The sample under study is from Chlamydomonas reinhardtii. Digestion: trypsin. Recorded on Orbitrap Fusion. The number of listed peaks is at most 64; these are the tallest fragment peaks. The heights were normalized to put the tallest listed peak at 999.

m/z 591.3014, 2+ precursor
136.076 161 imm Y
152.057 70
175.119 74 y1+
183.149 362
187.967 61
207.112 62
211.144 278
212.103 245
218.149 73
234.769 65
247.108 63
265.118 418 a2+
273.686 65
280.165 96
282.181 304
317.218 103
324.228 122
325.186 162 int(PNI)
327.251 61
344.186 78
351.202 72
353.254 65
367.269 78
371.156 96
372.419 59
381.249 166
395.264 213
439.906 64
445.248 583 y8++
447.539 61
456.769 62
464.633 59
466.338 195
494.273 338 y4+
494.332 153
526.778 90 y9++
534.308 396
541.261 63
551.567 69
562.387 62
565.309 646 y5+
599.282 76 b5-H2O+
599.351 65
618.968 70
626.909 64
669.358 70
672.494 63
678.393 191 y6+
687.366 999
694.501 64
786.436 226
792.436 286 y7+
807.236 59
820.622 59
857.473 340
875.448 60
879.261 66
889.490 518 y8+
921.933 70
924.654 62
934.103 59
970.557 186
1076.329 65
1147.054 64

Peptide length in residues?
Peptide length = 10 residues.

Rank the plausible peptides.
1) EYPNIAGYVR (prob. 99%)

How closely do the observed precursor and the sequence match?
Using the theoretical m/z of 591.3011, one obtains an error of +0.5 ppm.

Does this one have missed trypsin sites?
None were missed.

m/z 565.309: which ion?
mz=565.309; ion=y5+; description=the last 5 residues (AGYVR), charge 1+